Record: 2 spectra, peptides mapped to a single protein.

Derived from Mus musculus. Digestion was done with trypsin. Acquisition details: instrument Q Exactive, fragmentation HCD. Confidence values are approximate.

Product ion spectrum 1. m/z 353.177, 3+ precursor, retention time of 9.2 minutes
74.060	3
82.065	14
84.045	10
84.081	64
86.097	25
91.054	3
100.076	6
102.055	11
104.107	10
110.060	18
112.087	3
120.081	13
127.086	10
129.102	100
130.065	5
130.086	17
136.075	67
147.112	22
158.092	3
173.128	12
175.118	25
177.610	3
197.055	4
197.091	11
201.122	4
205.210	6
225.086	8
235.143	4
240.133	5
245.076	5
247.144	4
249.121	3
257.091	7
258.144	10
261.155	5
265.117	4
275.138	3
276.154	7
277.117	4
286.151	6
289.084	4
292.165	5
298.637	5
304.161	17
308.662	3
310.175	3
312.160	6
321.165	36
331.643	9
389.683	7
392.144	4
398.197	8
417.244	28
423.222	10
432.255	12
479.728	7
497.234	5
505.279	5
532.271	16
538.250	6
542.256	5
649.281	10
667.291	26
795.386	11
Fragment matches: 147.11 = y1, 74.06 = y1++, 276.15 = y2, 423.22 = y3, 538.25 = y4, 667.29 = y5, 795.39 = y6, 398.20 = y6++, 479.73 = y7++, 129.10 = y1-H2O, 130.09 = y1-NH3, 258.14 = y2-H2O, 649.28 = y5-H2O, 389.68 = y6-NH3++, 235.14 = a2, 392.14 = int. EDF, 84.05 = immonium E-H2O, 84.08 = immonium K-NH3, 102.06 = immonium E, 120.08 = immonium F, 136.08 = immonium Y
Hits:
- VYKEDFEK (99%)

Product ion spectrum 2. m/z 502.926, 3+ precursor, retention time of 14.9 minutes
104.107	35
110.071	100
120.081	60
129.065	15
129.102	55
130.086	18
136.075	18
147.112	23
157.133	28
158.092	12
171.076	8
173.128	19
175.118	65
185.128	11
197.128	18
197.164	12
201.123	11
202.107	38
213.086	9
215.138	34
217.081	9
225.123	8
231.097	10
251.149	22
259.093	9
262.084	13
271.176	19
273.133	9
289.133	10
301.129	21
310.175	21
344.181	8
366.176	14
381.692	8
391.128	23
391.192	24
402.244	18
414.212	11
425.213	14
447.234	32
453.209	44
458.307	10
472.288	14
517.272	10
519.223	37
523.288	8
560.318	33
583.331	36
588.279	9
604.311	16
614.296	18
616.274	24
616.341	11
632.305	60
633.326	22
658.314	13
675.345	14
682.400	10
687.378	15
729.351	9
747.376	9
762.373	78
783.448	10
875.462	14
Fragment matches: 147.11 = y1, 310.18 = y2, 447.23 = y3, 560.32 = y4, 675.35 = y5, 762.37 = y6, 381.69 = y6++, 875.46 = y7, 289.13 = b2, 519.22 = b4, 632.31 = b5, 129.10 = y1-H2O, 130.09 = y1-NH3, 658.31 = y5-NH3, 614.30 = b5-H2O, 604.31 = a5, 344.18 = int. TEL, 366.18 = int. DIH, 391.13 = int. C(+57.02)TE, 414.21 = int. IHY, 453.21 = int. SDIH, 110.07 = immonium H, 136.08 = immonium Y
Hits:
- KC(+57.02)TELISDIHYK (99%)

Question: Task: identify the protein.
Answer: Nebulette (Nebl, Q0II04).

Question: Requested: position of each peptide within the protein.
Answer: KCTELISDIHYK (44-55), VYKEDFEK (339-346).

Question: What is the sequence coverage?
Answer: Covered residues: 20/452 (4%).